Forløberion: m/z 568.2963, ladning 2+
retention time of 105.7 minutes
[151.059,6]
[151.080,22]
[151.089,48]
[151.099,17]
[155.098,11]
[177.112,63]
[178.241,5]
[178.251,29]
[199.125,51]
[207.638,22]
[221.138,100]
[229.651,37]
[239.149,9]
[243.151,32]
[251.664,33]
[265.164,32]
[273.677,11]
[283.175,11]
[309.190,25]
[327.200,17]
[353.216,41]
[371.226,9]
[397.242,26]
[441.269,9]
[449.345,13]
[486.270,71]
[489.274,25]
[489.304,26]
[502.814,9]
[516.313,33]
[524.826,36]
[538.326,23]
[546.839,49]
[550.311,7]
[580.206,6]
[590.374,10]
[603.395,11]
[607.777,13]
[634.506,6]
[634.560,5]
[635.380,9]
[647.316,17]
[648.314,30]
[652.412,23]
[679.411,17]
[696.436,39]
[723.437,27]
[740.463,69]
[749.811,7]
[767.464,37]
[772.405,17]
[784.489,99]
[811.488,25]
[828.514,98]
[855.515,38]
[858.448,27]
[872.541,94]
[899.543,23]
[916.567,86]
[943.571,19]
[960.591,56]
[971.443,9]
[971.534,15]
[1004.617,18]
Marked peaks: {"y4": 489.27, "y6 +PW": 772.41, "b5": 647.32}
Rank 1: TYVPWPLM(ox)L
ID confidence: probable
Mods: oxidation on M8
Molecular formula: C56H82N10O13S
Mass error: -0.3 ppm
Explained intensity: 3%
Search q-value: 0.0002
Species: Homo sapiens
Order not shown by the fragments: T1-V3, P4-W5, P6-L9
Looks chimeric with: HYSLFPLLF, charge 2, m/z 568.81; its peaks: y4 489.30, b5 648.31, b7 858.45, b8 971.53

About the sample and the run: organism=Homo sapiens. Protease treatment was omitted before the peptides were measured. The fragments were produced by CID.